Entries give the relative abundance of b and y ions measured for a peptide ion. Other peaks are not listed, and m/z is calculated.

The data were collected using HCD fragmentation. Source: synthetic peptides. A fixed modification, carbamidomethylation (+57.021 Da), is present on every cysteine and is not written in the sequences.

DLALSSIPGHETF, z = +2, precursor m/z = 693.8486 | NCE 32
{166.0863, 0.047} [y1] {229.1183, 0.602} [b2] {267.1339, 0.008} [y2] {300.1554, 0.784} [b3] {344.1585, 0.007} [y6^2]
{396.1765, 0.007} [y3] {413.2395, 0.135} [b4] {500.2715, 0.039} [b5] {533.2354, 0.099} [y4] {587.3035, 0.019} [b6]
{590.2569, 0.035} [y5] {636.3351, 0.004} [y12^2] {687.3097, 1.000} [y6] {800.3937, 0.078} [y7] {887.4258, 0.043} [y8]
{974.4578, 0.154} [y9] {1087.5419, 0.054} [y10] {1120.5634, 0.004} [b11] {1158.5790, 0.027} [y11] {1221.6110, 0.004} [b12]

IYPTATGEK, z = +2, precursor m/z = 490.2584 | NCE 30
{147.1128, 0.031} [y1] {276.1554, 0.022} [y2] {277.1547, 0.103} [b2] {333.1768, 0.038} [y3] {352.1847, 0.562} [y7^2]
{433.7163, 0.036} [y8^2] {434.2245, 0.081} [y4] {505.2617, 0.117} [y5] {606.3093, 0.165} [y6] {703.3621, 1.000} [y7]
{704.3614, 0.264} [b7] {866.4254, 0.051} [y8]

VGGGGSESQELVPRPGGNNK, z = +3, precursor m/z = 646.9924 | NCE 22
{147.1128, 0.027} [y1] {157.0972, 0.230} [b2] {214.1186, 0.115} [b3] {271.1401, 0.094} [b4] {328.1616, 0.053} [b5]
{415.1936, 0.038} [b6] {420.2278, 0.364} [y8^2] {432.2201, 0.020} [y4] {469.7620, 0.266} [y9^2] {526.3040, 0.099} [y10^2]
{544.2361, 0.064} [b7] {590.8253, 0.088} [y11^2] {654.8546, 0.118} [y12^2] {677.3415, 0.023} [b14^2] {698.3706, 0.514} [y13^2]
{754.3786, 0.029} [b16^2] {762.8919, 0.588} [y14^2] {806.4079, 0.326} [y15^2] {834.9186, 0.320} [y16^2] {839.4482, 0.085} [y8]
{863.4294, 0.321} [y17^2] {888.3694, 0.043} [b10] {891.9401, 0.595} [y18^2] {920.4508, 1.000} [y19^2] {1001.4534, 0.074} [b11]
{1100.5219, 0.057} [b12]

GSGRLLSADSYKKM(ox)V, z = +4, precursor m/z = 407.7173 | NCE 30
{118.0863, 0.368} [y1] {145.0608, 0.195} [b2] {236.1373, 0.088} [b5^2] {265.1216, 0.130} [y2] {342.6911, 0.095} [y5^2]
{358.1833, 0.234} [b4] {371.7140, 0.308} [b8^2] {386.2071, 0.353} [y6^2] {393.2166, 0.257} [y3] {443.7206, 0.307} [y7^2]
{471.2674, 0.364} [b5] {479.2391, 0.320} [y8^2] {495.2694, 0.999} [y13^3] {521.3116, 0.226} [y4] {522.7551, 1.000} [y9^2]
{524.2801, 0.295} [y14^3] {579.2972, 0.099} [y10^2] {671.3835, 0.080} [b7] {684.3749, 0.208} [y5] {886.4339, 0.229} [y7]

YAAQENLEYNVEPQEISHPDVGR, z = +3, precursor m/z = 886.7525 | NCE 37
{175.1190, 0.124} [y1] {232.1404, 0.106} [y2] {235.1077, 0.535} [b2] {306.1448, 0.100} [b3] {331.2088, 0.790} [y3]
{340.6774, 0.018} [y6^2] {434.2034, 0.039} [b4] {446.2358, 0.044} [y4] {505.2567, 0.022} [y9^2] {543.2885, 0.799} [y5]
{563.2460, 0.049} [b5] {569.2860, 0.051} [y10^2] {617.8124, 0.236} [y11^2] {677.2889, 0.019} [b6] {680.3475, 0.205} [y6]
{682.3337, 0.016} [y12^2] {767.3795, 0.401} [y7] {790.3730, 0.037} [b7] {880.4636, 0.261} [y8] {919.4156, 0.033} [b8]
{991.4843, 0.046} [y17^2] {1009.5061, 0.188} [y9] {1137.5647, 0.065} [y10] {1234.6174, 1.000} [y11] {1363.6600, 0.187} [y12]
{1462.7285, 0.064} [y13] {1576.7714, 0.046} [y14]

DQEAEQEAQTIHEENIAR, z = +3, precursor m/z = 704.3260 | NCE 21
{175.1190, 0.013} [y1] {244.0928, 0.526} [b2] {373.1354, 0.287} [b3] {434.7172, 0.039} [y7^2] {444.1725, 0.147} [b4]
{491.2592, 0.018} [y8^2] {541.7831, 0.099} [y9^2] {573.2151, 0.087} [b5] {602.3256, 0.010} [y5] {605.8124, 0.064} [y10^2]
{641.3309, 0.177} [y11^2] {701.2737, 0.034} [b6] {705.8522, 0.245} [y12^2] {731.3682, 0.016} [y6] {769.8815, 0.373} [y13^2]
{830.3163, 0.032} [b7] {834.4028, 0.597} [y14^2] {868.4272, 0.031} [y7] {869.9214, 0.833} [y15^2] {901.3534, 0.016} [b8]
{934.4427, 1.000} [y16^2] {1029.4120, 0.013} [b9] {1082.5588, 0.011} [y9] {1210.6174, 0.007} [y10]